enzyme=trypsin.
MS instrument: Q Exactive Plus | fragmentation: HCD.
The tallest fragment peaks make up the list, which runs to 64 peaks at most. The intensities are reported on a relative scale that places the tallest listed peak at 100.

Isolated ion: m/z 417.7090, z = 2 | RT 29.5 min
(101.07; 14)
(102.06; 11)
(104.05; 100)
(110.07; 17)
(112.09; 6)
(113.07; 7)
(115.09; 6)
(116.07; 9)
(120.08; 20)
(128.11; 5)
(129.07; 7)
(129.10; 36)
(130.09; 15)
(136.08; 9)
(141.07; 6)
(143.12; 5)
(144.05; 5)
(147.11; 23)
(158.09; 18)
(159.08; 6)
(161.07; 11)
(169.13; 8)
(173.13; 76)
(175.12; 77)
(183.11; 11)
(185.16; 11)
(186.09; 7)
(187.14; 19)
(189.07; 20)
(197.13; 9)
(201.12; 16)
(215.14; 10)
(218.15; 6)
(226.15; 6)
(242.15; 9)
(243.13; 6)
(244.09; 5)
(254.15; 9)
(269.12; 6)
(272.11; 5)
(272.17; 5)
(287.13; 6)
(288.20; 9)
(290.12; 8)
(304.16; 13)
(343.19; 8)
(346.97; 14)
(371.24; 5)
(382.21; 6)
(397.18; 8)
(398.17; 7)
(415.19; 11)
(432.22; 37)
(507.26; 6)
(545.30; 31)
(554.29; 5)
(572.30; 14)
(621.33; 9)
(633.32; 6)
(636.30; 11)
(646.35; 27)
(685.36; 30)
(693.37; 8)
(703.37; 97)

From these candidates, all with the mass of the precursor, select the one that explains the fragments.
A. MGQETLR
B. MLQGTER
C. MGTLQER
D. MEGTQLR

Result: C, MGTLQER.

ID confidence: 99%
What each peak is:
104.05,M immonium
703.37,y6
175.12,y1
432.22,y3
545.30,y4
685.36,y6-H2O
646.35,y5
189.07,b2
187.14,int(TL-CO)
158.09,y1-NH3
101.07,Q immonium
304.16,y2
415.19,y3-NH3
161.07,a2
102.06,E immonium
215.14,int(TL)
197.13,int(TL-H2O)
242.15,int(LQ)
343.19,y6-H2O 2+
290.12,b3
141.07,int(GT-H2O)
159.08,int(GT)
287.13,y2-NH3
112.09,R-NH3 immonium
272.11,b3-H2O